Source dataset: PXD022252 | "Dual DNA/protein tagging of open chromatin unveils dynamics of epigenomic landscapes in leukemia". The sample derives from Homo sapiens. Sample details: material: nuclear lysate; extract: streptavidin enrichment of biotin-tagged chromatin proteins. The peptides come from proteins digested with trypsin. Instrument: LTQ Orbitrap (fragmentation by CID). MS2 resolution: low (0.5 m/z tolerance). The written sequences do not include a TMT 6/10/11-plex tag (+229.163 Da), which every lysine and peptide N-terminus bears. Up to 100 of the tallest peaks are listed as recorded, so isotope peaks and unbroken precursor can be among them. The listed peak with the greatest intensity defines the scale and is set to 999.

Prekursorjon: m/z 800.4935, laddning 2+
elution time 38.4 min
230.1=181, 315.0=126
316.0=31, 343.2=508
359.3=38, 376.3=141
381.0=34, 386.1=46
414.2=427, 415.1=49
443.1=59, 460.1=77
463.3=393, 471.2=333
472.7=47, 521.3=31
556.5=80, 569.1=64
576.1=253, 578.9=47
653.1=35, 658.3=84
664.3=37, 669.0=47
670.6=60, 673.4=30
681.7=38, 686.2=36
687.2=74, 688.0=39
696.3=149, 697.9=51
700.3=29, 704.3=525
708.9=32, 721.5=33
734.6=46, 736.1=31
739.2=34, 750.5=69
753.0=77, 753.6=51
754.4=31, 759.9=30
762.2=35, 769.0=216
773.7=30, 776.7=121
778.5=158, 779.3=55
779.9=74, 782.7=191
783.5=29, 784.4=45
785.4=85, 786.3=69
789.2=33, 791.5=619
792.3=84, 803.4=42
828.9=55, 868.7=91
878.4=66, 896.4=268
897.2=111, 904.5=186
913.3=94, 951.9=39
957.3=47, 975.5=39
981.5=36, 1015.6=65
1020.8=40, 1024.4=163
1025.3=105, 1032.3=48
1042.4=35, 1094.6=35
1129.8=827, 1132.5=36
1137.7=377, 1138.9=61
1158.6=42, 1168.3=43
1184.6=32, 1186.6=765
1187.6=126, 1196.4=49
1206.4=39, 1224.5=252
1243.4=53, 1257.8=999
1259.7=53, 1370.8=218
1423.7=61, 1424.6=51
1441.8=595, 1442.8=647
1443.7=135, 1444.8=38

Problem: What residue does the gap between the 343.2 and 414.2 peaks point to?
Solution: The gap is 71.0, which matches alanine (A), residue mass 71.0.

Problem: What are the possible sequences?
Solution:
- LAGPQTVQLSK (99%)

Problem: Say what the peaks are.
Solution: y10 = 1257.8 | y8 = 1129.8 | y9 = 1186.6 | prec-H2O++ = 791.5 | y4 = 704.3 | b1 = 343.2 | b2 = 414.2 | y2 = 463.3 | b9 = 1137.7 | b3 = 471.2 | b7 = 896.4 | y3 = 576.1 | b10 = 1224.5 | y6 = 904.5 | b8 = 1024.4 | b5 = 696.3 | y1 = 376.3 | a1 = 315.0 | y9 isotope = 1187.6 | b7 isotope = 897.2 | b8 isotope = 1025.3 | y5-H2O = 785.4 | y8-H2O++ = 556.5 | b7-H2O = 878.4 | y7-NH3 = 1015.6 | a3 = 443.1 | b2 isotope = 415.1 | y5 = 803.4 | y1-NH3 = 359.3